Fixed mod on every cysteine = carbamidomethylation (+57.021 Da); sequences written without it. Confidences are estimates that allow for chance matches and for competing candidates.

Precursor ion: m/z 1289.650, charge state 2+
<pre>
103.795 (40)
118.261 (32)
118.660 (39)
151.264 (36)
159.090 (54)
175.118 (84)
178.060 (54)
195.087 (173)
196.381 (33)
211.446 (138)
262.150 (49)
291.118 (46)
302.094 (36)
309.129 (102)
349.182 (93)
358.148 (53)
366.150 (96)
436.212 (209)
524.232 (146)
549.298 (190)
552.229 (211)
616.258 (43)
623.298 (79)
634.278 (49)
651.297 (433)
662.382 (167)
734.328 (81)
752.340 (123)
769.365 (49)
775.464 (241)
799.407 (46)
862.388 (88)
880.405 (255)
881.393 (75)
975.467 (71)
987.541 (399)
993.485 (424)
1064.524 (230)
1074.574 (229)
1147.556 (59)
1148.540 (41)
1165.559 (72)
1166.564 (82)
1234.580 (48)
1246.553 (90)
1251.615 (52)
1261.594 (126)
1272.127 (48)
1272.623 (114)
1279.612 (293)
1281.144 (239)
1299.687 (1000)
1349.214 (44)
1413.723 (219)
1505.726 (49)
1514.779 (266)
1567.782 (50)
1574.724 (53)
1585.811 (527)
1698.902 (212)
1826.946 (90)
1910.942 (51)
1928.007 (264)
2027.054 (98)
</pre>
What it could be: {"GHNGWVTQIATNPQSPDIILSSSR": "very strong"}
PTMs: none
Formula: C111H176N34O37
Theoretical neutral mass: 2577.2936 Da
Matched intensity: 88%
Backbone bonds with an ion: 20 of 23
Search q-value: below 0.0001
Neutral mass: 2577.285 Da
Peak identities: 159.090 [immonium W], 175.118 [y1], 195.087 [b2], 262.150 [y2], 291.118 [b3-H2O], 309.129 [b3], 349.182 [y3], 358.148 [int. NGW], 366.150 [b4], 436.212 [y4], 524.232 [a5], 549.298 [y5], 552.229 [b5], 623.298 [a6], 634.278 [b6-NH3], 651.297 [b6], 662.382 [y6], 734.328 [b7-H2O], 752.340 [b7], 775.464 [y7], 862.388 [b8-H2O], 880.405 [b8], 975.467 [b9-H2O], 987.541 [y9], 993.485 [b9], 1064.524 [b10], 1074.574 [y10], 1147.556 [b11-H2O], 1148.540 [b11-NH3], 1165.559 [b11], 1166.564 [b11 13C], 1251.615 [a12], 1261.594 [b12-H2O], 1279.612 [b12], 1281.144 [parent-NH3²⁺], 1299.687 [y12], 1413.723 [y13], 1514.779 [y14], 1567.782 [y15-H2O], 1574.724 [b15-NH3], 1585.811 [y15], 1698.902 [y16], 1826.946 [y17], 1928.007 [y18], 2027.054 [y19]

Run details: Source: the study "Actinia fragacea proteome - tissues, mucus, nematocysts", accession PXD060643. The biological material was derived from Actinia fragacea. Sample details: material: nematocysts; extract: SDT buffer protein extract, trypsin digest. Protease for the digest: trypsin. The mass spectrometer was Q Exactive HF.